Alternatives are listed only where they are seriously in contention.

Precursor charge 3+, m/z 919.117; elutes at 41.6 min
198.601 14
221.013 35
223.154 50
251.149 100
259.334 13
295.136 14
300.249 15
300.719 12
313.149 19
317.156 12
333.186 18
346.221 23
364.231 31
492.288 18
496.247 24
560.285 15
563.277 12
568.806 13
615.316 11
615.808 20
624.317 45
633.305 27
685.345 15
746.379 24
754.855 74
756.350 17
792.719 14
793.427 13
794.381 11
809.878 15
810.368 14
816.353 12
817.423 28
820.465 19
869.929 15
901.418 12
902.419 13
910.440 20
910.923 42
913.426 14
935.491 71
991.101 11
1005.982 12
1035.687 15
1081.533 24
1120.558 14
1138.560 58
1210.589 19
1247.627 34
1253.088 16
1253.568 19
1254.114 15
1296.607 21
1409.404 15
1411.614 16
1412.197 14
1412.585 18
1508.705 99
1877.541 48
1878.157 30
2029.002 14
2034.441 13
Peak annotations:
- y3, 333.186
- y4, 496.247
- y5, 633.305
- y5²⁺, 317.156
- y6, 746.379
- y7, 817.423
- y9, 1081.533
- y10, 1138.560
- y12, 1296.607
- y14, 1508.705
- y14²⁺, 754.855
- y17²⁺, 910.923
- y23²⁺, 1253.088
- b2, 251.149
- b3, 364.231
- b4, 492.288
- b7, 820.465
- b8, 935.491
- b10²⁺, 560.285
- b11, 1247.627
- b11²⁺, 624.317
- y10-H2O, 1120.558
- y15-H2O²⁺, 809.878
- y15-NH3²⁺, 810.368
- y17-NH3²⁺, 902.419
- b3-H2O, 346.221
- b11-H2O²⁺, 615.316
- b11-NH3²⁺, 615.808
- a2, 223.154
- parent-NH3³⁺, 913.426
- internal PSQ-H2O, 295.136
- internal PSQ, 313.149
Best match: HLIQKAEDPSQPDSAGYTALHYASR (99%)
Modified residues: none | Matched intensity: 67% | Bonds covered: 15 of 24 | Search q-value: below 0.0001 | Protein match: Ankyrin repeat domain-containing protein 39 (ANKRD39, Q53RE8) | Protein positions: 49-73 | Organism: Homo sapiens | Precursor neutral mass: 2754.329 Da

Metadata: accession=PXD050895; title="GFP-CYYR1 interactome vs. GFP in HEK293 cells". Sample species: Homo sapiens. The study asks which proteins interact with the previously uncharacterised protein CYYR1. HEK293 cells were transfected with GFP-CYYR1 or GFP alone, and lysates were purified on GFP-Trap resin and compared by label-free quantitative proteomics, with five biological replicates per condition. Sample details: strain: HEK293; material: cell lysate; extract: GFP-Trap affinity pull-down. Proteins were cut into peptides with trypsin. The measurements used Q Exactive HF-X as the mass spectrometer and HCD for fragmentation.